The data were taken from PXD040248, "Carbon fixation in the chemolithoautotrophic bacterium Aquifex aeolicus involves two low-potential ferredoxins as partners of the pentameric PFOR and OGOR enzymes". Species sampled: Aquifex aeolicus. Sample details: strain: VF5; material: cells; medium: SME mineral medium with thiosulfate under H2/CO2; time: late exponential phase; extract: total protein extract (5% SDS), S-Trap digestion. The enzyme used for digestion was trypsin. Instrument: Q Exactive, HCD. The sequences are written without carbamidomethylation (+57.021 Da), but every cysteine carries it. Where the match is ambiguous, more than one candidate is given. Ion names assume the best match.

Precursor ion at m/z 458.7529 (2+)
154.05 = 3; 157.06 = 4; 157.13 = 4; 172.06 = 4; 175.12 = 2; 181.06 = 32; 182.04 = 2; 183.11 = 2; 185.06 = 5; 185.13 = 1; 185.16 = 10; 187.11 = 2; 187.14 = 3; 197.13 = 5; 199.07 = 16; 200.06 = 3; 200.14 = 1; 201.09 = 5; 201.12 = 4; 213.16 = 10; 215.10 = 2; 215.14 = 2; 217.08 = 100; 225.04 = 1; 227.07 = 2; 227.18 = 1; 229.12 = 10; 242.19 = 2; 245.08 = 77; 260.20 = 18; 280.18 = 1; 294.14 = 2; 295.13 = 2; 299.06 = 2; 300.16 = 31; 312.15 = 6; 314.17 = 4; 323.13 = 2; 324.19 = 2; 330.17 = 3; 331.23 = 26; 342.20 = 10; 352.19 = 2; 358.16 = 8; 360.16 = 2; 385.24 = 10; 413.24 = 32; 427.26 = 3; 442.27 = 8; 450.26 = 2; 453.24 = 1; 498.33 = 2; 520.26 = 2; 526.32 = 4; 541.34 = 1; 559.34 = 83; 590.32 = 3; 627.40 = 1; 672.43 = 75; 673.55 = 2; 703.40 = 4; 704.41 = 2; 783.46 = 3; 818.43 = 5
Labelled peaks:
mz,ion
157.13,internal AL-CO
185.13,internal AL
201.12,internal ID-CO
217.08,a2
227.07,b2-H2O
227.18,internal II
229.12,internal ID
242.19,y2-H2O
245.08,b2
260.20,y2
280.18,y5^2
300.16,internal IDA
330.17,a3
331.23,y3
342.20,internal IID
358.16,b3
413.24,internal IIDA
453.24,b4-H2O
541.34,y5-H2O
559.34,y5
672.43,y6
783.46,y7-H2O
Putative IDs:
1) DEIIDALK (prob. 0.80)
Neutral mass: 915.491 Da